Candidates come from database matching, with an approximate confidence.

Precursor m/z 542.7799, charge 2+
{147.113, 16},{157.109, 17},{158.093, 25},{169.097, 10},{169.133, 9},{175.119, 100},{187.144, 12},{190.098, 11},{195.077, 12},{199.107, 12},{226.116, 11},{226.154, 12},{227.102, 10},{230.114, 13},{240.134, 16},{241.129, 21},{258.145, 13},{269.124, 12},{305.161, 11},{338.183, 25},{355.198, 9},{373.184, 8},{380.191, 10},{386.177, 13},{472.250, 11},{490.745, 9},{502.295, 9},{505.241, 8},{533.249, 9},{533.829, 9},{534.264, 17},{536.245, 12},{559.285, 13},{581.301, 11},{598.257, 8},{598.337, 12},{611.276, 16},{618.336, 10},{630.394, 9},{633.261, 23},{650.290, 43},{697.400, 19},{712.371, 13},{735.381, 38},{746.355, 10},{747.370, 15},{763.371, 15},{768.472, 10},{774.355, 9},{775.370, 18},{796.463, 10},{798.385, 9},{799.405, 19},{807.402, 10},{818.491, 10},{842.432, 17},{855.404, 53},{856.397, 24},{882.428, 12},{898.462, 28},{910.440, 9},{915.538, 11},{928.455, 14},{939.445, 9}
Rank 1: RESYNIFR (99%)
Molecular formula: C48H73N15O14
Calculated mass: 1083.5461 Da
Mass error: -0.8 ppm
Cleavages seen: 7 of 7
Taxon: Madurella mycetomatis
Observed mass: 1083.545 Da
Cleavage: one end was not made by the enzyme
Fragment ions: 175.119 y1 | 712.371 y5 | 799.405 y6 | 928.455 y7 | 373.184 b3 | 536.245 b4 | 650.290 b5 | 763.371 b6 | 910.440 b7 | 157.109 y1-H2O | 158.093 y1-NH3 | 305.161 y2-NH3 | 269.124 b2-NH3 | 633.261 b5-NH3 | 746.355 b6-NH3 | 735.381 a6 | 534.264 parent-NH3 2+

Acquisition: Species sampled: Madurella mycetomatis. Experimental condition: strain: MM55; material: mycelia; treatment: iron limitation; time: 7 days; medium: iron-deplete yeast nitrogen base with glucose and glutamine, pH 6.5; extract: SDS lysate, FASP tryptic digest. The proteins had been digested by trypsin. Data were collected with HCD fragmentation on Q Exactive.